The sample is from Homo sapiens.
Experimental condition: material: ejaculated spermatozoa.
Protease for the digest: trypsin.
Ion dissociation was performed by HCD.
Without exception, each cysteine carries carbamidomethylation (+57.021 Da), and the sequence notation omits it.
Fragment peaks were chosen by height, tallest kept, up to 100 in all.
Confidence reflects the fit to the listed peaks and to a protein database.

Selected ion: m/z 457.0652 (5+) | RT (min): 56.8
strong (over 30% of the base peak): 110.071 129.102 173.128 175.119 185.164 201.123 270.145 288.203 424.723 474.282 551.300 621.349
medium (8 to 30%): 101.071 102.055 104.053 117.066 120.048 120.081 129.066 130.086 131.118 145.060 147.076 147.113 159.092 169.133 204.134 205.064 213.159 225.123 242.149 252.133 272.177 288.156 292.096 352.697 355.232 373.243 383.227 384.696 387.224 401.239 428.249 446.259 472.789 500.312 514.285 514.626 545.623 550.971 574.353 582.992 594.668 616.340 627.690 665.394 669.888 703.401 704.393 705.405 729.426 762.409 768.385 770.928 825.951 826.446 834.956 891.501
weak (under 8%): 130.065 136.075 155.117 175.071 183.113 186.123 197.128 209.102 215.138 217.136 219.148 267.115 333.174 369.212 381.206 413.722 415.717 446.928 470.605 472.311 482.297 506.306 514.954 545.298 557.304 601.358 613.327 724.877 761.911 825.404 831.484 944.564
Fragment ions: y1 +K at 147.113; y2 +G at 204.134; y3 +E at 333.174; y4 +L at 446.259; y5 +K at 574.353; y6 +E at 703.401; y7 +K at 831.484; y8 +I at 944.564; y8²⁺ at 472.789; y10²⁺ +KE at 601.358; y11²⁺ +H at 669.888; y11³⁺ at 446.928; y12²⁺ +A at 705.405; y12³⁺ at 470.605; y13²⁺ +M at 770.928; y13³⁺ at 514.285; y14²⁺ +Q at 834.956; y15²⁺ +I at 891.501; y15³⁺ at 594.668; y16³⁺ +V at 627.690; y17³⁺ +L at 665.394; b2 +LS at 201.123; b3 +S at 288.156; b4 +L at 401.239; b5 +V at 500.312; y1-H2O at 129.102; y1-NH3 at 130.086; y2-H2O at 186.123; y4-H2O at 428.249; y13-H2O²⁺ at 761.911; y13-NH3²⁺ at 762.409; y14-H2O²⁺ at 825.951; y14-NH3²⁺ at 826.446; b2-H2O at 183.113; b3-H2O at 270.145; b4-H2O at 383.227; b5-H2O at 482.297; a2 at 173.128; a4 at 373.243; a5 at 472.311; int. SSLV at 387.224; immonium Q at 101.071; immonium E at 102.055; immonium M at 104.053; immonium H at 110.071
What it could be: {"LSSLVIQMAHKEIKEKLEGK": "99%"}
Precursor mass error: +0.9 ppm
Cleavages seen: 17 of 19
Order not fixed by the main ion series: L1-S2, K11-E12
Looks chimeric with: SGM(ox)FWLR (2+), giving b2 at 145.060; y1 at 175.119; y2 at 288.203; b3 at 292.096; y3 at 474.282; y4 at 621.349; y5 at 768.385; y6 at 825.404